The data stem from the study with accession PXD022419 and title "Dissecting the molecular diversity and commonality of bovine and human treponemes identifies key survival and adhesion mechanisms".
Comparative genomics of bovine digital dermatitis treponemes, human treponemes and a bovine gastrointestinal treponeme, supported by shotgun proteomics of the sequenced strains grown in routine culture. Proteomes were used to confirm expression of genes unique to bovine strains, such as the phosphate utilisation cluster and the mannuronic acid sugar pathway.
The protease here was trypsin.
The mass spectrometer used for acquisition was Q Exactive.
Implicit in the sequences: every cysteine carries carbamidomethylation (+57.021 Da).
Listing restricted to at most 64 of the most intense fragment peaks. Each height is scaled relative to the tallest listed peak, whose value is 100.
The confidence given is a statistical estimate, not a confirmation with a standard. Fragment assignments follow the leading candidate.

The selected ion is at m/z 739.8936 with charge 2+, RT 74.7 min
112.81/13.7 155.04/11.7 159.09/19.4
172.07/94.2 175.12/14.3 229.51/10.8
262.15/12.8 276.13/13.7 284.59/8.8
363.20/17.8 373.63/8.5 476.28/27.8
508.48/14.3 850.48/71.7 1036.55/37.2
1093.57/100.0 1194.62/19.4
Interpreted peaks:
y1: 175.12
y2: 262.15
y3: 363.20
y4: 476.28
y7: 850.48
y8: 1036.55
y9: 1093.57
y10: 1194.62
b2: 172.07
b2-NH3: 155.04
int. FQ: 276.13
imm. W: 159.09
Candidates: {"GNLTGWFQVLTSR": 0.99}
Mods: none | Explained intensity: 89% | Cleavages seen: 9 of 12 | Source protein: Lipoprotein (HMPREF9195_00440, A0AA87TFP0) | Measured neutral mass: 1477.773 Da | Residues the ladder does not order: G1-N2, F7-V9